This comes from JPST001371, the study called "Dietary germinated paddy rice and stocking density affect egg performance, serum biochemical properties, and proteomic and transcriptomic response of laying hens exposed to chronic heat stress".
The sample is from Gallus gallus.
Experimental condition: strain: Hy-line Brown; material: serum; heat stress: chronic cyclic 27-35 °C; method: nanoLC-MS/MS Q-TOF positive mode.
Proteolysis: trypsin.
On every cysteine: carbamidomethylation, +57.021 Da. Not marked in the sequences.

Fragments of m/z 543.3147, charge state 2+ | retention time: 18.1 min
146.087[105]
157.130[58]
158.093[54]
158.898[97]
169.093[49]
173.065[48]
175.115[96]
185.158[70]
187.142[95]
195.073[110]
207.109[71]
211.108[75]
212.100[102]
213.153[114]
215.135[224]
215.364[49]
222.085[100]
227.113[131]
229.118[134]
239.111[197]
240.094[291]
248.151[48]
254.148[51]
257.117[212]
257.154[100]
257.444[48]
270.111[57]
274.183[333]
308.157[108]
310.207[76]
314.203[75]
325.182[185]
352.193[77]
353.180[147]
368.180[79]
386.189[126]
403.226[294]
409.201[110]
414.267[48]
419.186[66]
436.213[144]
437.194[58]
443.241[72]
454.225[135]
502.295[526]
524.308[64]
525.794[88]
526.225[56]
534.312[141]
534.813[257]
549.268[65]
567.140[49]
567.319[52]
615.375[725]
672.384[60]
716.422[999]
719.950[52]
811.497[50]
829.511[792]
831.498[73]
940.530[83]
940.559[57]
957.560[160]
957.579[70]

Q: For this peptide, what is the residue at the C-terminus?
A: R, arginine.

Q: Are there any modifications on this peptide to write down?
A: Modifications to report: none.

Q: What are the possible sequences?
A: QQLTLVEVR
Conf.: firm, 99%
Not ruled out: none found

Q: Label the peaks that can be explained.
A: 158.093 is y1-NH3 | 175.115 is y1 | 187.142 is int(LT-CO) | 211.108 is int(VE-H2O) | 213.153 is int(LV) | 215.135 is int(LT) | 229.118 is int(VE) | 239.111 is b2-H2O | 240.094 is b2-NH3 | 257.117 is b2 | 257.154 is y2-NH3 | 274.183 is y2 | 314.203 is int(TLV) | 352.193 is b3-H2O | 353.180 is b3-NH3 | 386.189 is y3-NH3 | 403.226 is y3 | 443.241 is int(TLVE) | 454.225 is b4-NH3 | 502.295 is y4 | 534.312 is precursor-H2O^2 | 534.813 is precursor-NH3^2 | 567.319 is b5-NH3 | 615.375 is y5 | 716.422 is y6 | 811.497 is y7-H2O | 829.511 is y7 | 940.559 is y8-NH3 | 957.579 is y8

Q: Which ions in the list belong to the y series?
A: y1, y2, y3, y4, y5, y6, y7 and y8.

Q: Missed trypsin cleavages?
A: No missed cleavages.